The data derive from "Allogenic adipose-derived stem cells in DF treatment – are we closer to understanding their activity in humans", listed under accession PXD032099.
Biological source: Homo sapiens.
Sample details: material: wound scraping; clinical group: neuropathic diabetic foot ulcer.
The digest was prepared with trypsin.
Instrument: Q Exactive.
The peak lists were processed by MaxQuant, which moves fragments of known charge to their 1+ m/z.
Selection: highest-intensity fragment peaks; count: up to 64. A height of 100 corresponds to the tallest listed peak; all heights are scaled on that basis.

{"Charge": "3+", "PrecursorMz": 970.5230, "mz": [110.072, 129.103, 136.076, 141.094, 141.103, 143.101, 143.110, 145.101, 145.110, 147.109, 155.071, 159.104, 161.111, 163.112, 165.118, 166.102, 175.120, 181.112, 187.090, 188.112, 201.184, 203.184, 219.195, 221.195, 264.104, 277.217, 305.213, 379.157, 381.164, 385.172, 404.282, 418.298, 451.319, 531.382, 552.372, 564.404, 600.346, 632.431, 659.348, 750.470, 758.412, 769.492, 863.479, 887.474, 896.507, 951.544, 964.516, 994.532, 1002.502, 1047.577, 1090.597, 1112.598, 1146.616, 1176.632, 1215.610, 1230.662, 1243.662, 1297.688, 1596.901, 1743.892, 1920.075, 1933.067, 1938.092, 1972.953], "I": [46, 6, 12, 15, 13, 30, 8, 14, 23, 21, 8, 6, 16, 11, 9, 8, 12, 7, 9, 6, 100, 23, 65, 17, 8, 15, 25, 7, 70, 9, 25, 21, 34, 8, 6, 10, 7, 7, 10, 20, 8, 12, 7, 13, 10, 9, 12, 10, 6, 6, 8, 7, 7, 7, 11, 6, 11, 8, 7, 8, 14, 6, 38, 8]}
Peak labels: 451.319 [y1]; 564.404 [y2]; 418.298 [b1]; 531.382 [b2]; 632.431 [b3]; 769.492 [b4]; 1243.662 [b8]; 1743.892 [b13]; 1972.953 [b15]; 964.516 [precursor-H2O³⁺]; 110.072 [imm(H)]; 305.213 [tag ion]
Match: [+304.2054]-IITHPN[+0.9840]FN[+0.9840]GNTLDNDIM[+15.9949]LIK[+304.2054] [tentative]; or [+304.2054]-IITHPNFN[+0.9840]GNTLDNDIM[+15.9949]LIK[+304.2054] selected as M+1 [speculative]; or [+304.2054]-IITHPNFN[+0.9840]GN[+0.9840]TLDNDIM[+15.9949]LIK[+304.2054] [speculative]
Measured neutral mass: 2908.547 Da